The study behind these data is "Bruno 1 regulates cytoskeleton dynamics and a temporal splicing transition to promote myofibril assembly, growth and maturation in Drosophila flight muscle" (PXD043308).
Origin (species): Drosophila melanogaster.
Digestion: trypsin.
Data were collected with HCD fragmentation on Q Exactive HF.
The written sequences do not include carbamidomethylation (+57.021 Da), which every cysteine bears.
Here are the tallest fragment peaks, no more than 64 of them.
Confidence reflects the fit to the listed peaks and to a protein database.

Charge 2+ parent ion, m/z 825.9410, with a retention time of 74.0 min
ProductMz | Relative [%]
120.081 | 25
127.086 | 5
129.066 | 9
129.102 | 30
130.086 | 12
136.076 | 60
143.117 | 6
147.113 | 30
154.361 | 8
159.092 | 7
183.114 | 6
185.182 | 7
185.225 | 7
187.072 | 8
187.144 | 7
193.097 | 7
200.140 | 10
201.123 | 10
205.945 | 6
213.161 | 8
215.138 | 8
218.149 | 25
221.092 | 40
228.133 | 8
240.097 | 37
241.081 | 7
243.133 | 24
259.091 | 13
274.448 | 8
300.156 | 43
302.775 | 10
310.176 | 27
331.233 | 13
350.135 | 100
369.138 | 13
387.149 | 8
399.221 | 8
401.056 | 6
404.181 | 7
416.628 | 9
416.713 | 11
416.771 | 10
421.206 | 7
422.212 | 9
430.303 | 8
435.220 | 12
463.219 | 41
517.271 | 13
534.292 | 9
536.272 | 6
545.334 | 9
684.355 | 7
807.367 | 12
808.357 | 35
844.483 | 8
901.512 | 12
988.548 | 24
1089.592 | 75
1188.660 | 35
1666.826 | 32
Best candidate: YGELVTSGWIDVLAK [secure, 99%]
Mods: none
Elemental formula: C77H119N17O23
Theoretical neutral mass: 1649.8665 Da
Precursor error: +0.6 ppm
Share of listed intensity explained: 62%
Bond coverage: 11 of 14
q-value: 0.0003
From protein: Protein Obscurin (Obsc, A8DYP0)
Protein positions: 2003-2017
Stretches of unproven order: Y1-G2, W9-D11
Ion assignments: 129.10 -> y1-H2O; 130.09 -> y1-NH3; 136.08 -> Imm-Y; 147.11 -> y1; 159.09 -> Imm-W; 187.07 -> internal GE; 193.10 -> a2; 200.14 -> y2-H2O; 201.12 -> y2-NH3; 213.16 -> internal LV; 215.14 -> internal EL-CO; 218.15 -> y2; 221.09 -> b2; 243.13 -> internal EL; 300.16 -> internal GEL; 331.23 -> y3; 350.14 -> b3; 399.22 -> internal GELV; 430.30 -> y4; 435.22 -> a4; 463.22 -> b4; 844.48 -> y7; 901.51 -> y8; 988.55 -> y9; 1089.59 -> y10; 1188.66 -> y11